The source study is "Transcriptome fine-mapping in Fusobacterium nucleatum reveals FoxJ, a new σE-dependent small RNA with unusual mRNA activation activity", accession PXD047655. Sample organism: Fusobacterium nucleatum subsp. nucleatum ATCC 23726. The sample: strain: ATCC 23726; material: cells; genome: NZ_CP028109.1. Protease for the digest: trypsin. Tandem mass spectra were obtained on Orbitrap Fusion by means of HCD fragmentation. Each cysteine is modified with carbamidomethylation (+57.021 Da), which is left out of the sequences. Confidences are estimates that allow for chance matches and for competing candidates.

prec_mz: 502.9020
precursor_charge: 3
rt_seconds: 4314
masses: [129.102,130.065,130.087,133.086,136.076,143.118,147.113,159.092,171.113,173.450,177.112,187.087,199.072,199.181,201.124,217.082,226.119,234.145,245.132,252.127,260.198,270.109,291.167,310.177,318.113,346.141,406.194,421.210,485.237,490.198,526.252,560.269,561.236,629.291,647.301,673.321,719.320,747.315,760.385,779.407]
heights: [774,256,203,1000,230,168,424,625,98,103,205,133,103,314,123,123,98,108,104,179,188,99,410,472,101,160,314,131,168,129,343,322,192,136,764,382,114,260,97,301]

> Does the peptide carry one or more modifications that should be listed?
The answer is yes: deamidation on N11.

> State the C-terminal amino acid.
K, that is, lysine.

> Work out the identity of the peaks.
147.113 is y1; 234.145 is y2; 291.167 is y3; 406.194 is y4; 252.127 is y5++; 560.269 is y6; 647.301 is y7; 760.385 is y8; 490.198 is b4; 561.236 is b5; 747.315 is b6; 129.102 is y1-H2O; 130.087 is y1-NH3; 485.237 is y5-H2O; 629.291 is y7-H2O; 226.119 is b2-H2O; 719.320 is a6; 201.124 is int(LS); 270.109 is int(GPN(+0.98)); 318.113 is int(MDA); 159.092 is imm W

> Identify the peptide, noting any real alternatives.
DKMDAWLSGPN(+0.98)GSK (prob. 99%)

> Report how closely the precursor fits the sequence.
A theoretical m/z of 502.9013 puts the error at +1.4 ppm.